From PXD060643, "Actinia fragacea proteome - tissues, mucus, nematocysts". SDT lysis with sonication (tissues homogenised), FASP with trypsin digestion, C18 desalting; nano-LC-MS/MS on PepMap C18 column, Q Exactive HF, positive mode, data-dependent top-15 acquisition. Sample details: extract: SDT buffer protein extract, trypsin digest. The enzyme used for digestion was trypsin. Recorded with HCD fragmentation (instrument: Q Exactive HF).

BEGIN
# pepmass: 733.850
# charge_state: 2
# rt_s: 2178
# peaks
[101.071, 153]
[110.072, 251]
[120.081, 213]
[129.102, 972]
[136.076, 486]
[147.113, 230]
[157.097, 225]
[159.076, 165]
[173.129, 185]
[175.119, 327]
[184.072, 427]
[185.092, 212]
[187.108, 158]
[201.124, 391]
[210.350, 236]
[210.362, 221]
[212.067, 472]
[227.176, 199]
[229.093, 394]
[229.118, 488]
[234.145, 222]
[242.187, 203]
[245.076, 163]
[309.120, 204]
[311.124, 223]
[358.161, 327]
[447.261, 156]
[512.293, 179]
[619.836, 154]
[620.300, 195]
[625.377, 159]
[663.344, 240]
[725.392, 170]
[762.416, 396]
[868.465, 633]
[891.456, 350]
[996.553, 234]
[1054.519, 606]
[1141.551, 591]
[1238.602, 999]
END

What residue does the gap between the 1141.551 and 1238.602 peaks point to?
A residue mass of 97.053, that of proline (P), matches the observed gap of 97.051.

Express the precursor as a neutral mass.
1465.685 Da. Working: subtract the proton mass 1.00728 from the m/z, then multiply by 2.

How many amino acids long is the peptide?
12 residues.

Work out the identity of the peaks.
immonium Y 136.076, b2-NH3 212.067, b2 229.093, b3-NH3 309.120, y2 311.124, y5 663.344, y6 762.416, y7 891.456, y8 1054.519, y9 1141.551, y10 1238.602

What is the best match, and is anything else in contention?
NNPSYEVRPVYE (prob. 99%)